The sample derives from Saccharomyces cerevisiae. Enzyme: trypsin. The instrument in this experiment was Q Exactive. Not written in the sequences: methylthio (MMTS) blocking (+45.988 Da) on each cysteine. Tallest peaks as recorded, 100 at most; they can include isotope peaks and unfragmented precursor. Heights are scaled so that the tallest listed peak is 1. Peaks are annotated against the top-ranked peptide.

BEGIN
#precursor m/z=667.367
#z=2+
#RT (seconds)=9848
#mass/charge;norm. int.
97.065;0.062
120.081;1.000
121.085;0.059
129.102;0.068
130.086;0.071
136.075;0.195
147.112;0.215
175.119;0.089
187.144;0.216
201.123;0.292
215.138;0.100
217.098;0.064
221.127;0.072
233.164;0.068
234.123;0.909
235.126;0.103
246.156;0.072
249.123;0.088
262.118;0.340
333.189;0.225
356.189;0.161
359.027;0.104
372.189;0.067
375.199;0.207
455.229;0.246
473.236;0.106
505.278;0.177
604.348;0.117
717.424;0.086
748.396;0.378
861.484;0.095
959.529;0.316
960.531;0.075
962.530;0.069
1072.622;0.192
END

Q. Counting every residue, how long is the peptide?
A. Length: 11 residues.

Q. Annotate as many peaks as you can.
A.
147.112 → y1
505.278 → y4
604.348 → y5
717.424 → y6
959.529 → y8
1072.622 → y9
262.118 → b2
375.199 → b3
129.102 → y1-H2O
130.086 → y1-NH3
234.123 → a2
356.189 → internal INQ
120.081 → F immonium
121.085 → F immonium isotope
235.126 → a2 isotope
960.531 → y8 isotope

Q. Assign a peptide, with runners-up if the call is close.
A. NFINQLVNMIK (confident, 99%)

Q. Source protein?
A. Geranylgeranyl pyrophosphate synthase BTS1 (BTS1, Q12051), residues 290 to 300.

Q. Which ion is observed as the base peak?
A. The signal at m/z 120.081 corresponds to F immonium, namely the immonium ion of phenylalanine.

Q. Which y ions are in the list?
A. y1, y4, y5, y6, y8 and y9.